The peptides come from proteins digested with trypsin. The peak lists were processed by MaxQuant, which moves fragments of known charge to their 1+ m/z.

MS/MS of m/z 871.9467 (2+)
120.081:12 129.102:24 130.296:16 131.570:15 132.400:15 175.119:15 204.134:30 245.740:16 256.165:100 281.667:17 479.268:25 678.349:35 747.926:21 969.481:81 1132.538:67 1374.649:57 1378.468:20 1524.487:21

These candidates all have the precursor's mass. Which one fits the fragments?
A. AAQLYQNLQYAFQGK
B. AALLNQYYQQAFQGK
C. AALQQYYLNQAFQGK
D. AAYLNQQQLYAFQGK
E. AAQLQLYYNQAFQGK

Best fit: B
Counting the matched b and y ions gives 2 for A, 7 for B, 4 for C, 2 for D and 3 for E.

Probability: 0.99
Explained peaks: [(120.081, "F immonium"), (129.102, "y1-H2O"), (204.134, "y2"), (256.165, "b3"), (479.268, "y4"), (678.349, "y6"), (969.481, "y8"), (1132.538, "y9"), (1374.649, "y11")]